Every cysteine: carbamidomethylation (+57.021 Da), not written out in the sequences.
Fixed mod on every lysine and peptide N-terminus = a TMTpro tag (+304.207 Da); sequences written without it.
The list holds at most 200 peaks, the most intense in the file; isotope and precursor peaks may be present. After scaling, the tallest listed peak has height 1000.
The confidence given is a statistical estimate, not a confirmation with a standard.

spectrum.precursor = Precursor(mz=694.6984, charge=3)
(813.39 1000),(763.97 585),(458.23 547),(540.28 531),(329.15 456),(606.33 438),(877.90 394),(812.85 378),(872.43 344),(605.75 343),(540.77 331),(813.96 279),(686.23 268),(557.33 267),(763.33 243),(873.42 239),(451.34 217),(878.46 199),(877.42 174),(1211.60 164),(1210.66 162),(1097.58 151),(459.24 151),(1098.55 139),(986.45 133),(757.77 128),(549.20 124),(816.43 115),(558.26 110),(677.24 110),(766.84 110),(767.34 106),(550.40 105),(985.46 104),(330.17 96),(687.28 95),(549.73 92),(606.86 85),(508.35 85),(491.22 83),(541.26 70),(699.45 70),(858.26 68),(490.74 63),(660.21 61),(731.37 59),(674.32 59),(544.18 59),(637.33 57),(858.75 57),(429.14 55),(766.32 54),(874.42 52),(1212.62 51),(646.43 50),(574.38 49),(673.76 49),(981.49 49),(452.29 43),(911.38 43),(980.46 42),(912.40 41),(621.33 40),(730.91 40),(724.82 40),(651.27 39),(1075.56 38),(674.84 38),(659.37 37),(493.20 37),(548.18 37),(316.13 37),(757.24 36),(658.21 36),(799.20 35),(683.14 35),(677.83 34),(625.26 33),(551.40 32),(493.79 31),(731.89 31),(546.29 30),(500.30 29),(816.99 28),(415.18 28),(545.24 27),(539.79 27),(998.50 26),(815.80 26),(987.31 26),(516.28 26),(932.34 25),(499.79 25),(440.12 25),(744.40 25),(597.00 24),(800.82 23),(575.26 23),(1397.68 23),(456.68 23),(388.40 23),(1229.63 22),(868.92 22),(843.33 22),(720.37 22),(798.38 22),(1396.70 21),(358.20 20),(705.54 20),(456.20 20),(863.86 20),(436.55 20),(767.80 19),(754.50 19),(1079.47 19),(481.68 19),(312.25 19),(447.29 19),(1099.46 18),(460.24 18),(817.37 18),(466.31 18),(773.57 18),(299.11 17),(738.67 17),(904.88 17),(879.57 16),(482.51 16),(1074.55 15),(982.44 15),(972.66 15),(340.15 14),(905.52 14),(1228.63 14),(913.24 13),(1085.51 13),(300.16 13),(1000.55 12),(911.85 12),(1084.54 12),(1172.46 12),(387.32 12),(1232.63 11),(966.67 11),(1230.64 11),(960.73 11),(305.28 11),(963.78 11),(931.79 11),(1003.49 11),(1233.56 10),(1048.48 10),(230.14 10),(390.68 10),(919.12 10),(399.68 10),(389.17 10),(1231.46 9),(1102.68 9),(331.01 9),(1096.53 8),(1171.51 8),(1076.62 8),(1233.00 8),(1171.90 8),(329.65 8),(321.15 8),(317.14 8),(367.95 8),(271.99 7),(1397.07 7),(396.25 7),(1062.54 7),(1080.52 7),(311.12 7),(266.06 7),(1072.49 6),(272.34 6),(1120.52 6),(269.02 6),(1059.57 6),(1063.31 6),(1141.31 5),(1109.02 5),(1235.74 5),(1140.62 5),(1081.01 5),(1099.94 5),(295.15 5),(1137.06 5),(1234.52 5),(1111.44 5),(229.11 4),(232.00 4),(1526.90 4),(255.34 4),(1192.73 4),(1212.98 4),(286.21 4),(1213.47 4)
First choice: YNDTLSVIWEVEPGR (99%)
Modified residues: only the fixed ones
Theoretical neutral mass: 2081.0754 Da
Protein match: Helicase-like (KY5_6034, A0A291QHH6)
Species: Streptomyces formicae
Ion assignments: y(3)+ at 329.15, y(4)+ at 458.23, y(5)+ at 557.33, y(6)+ at 686.23, y(7)+ at 872.43, y(8)+ at 985.46, b(4)+ at 798.38, b(5)+ at 911.38, b(6)+ at 998.50, b(7)+ at 1097.58, b(7)++ at 549.20, b(8)+ at 1210.66, b(8)++ at 606.33, b(9)+ at 1396.70, b(10)++ at 763.33, b(11)++ at 813.39, b(12)++ at 877.90, b(6)-H2O+ at 980.46, b(6)-NH3+ at 981.49, b(7)-H2O++ at 540.77, y(4)+ 13C at 459.24, y(5)+ 13C at 558.26, y(6)+ 13C at 687.28, y(7)+ 13C at 873.42, b(6)-NH3+ 13C at 982.44

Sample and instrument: Organism: Streptomyces formicae. Conditions of this sample: material: whole-cell biomass; medium: SFM agar; time: 5 days growth. Protease used: trypsin. Spectra from Orbitrap Eclipse, fragmentation method CID. Fragments were measured at unit resolution, so match them within 0.5 m/z.